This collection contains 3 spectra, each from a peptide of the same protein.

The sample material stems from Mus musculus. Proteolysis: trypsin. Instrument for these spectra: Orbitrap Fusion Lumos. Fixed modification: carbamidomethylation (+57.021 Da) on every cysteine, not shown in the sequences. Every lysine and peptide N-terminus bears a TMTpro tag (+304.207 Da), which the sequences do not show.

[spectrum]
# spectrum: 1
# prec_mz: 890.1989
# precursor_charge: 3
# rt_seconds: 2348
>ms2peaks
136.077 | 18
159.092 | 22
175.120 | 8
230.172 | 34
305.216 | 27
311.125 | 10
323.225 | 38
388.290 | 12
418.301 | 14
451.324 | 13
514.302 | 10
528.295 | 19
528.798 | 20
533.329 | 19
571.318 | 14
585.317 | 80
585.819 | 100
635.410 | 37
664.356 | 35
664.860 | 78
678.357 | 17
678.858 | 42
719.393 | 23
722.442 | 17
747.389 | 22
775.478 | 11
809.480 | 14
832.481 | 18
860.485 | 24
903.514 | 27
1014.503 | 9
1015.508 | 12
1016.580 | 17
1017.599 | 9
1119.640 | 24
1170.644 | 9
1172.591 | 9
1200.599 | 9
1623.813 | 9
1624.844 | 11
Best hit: LDGELAITKPNVSSPSK
Estimated confidence: confident
Other contenders: none in contention
Fragment matches:
635.410 y3
903.514 b6
305.216 whole tag
1119.640 y8
719.393 b4
533.329 b2
832.481 b5
722.442 y4
809.480 y5
418.301 b1
451.324 y1
775.478 b9++
1017.599 b14++

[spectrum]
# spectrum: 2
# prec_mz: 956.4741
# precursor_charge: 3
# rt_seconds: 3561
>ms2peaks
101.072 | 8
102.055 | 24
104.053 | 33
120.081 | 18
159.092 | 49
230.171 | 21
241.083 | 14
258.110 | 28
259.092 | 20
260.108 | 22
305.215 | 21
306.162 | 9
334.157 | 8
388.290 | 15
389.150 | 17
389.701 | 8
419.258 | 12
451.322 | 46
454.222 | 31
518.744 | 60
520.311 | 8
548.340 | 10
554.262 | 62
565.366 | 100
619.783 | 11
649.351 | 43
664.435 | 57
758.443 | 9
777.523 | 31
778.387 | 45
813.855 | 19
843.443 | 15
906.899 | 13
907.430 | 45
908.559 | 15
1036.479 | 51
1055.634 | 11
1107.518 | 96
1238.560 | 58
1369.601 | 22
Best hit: NTEEEEAMMQEWFMLVNK
Estimated confidence: confident
Other contenders: none in contention
Fragment matches:
565.366 y2
1107.518 b7
1238.560 b8
664.435 y3
1036.479 b6
159.092 imm W
451.322 y1
778.387 b4
907.430 b5
649.351 b3
104.053 imm M
777.523 y4
258.110 int QE
102.055 imm E
1369.601 b9
260.108 int MQ
305.215 whole tag
259.092 int EE
120.081 imm F
389.150 int MQE
908.559 y5
241.083 int EE-H2O
419.258 b1
1055.634 y6
548.340 y2-NH3
306.162 int WF-CO
334.157 int WF
520.311 b2
101.072 imm Q

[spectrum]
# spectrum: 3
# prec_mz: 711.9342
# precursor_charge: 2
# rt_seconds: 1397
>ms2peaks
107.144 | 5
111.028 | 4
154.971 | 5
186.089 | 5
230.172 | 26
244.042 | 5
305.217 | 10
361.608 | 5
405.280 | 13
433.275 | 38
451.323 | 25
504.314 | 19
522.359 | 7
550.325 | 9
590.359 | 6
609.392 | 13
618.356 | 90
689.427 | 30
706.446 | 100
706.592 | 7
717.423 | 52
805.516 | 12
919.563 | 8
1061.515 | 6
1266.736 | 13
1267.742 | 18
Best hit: QANVPSAK
Estimated confidence: confident
Other contenders: none in contention
Fragment matches:
706.446 y4
618.356 b3
717.423 b4
433.275 b1
689.427 a4
451.323 y1
504.314 b2
405.280 a1
609.392 y3
805.516 y5
305.217 whole tag
919.563 y6
522.359 y2
590.359 a3
186.089 int AN

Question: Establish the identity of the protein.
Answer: EH domain-binding protein 1 (Ehbp1, Q69ZW3).

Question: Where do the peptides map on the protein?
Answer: QANVPSAK (233-240), LDGELAITKPNVSSPSK (752-768), NTEEEEAMMQEWFMLVNK (1108-1125).

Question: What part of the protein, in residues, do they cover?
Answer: Coverage: 43 of 1231 residues, 3%.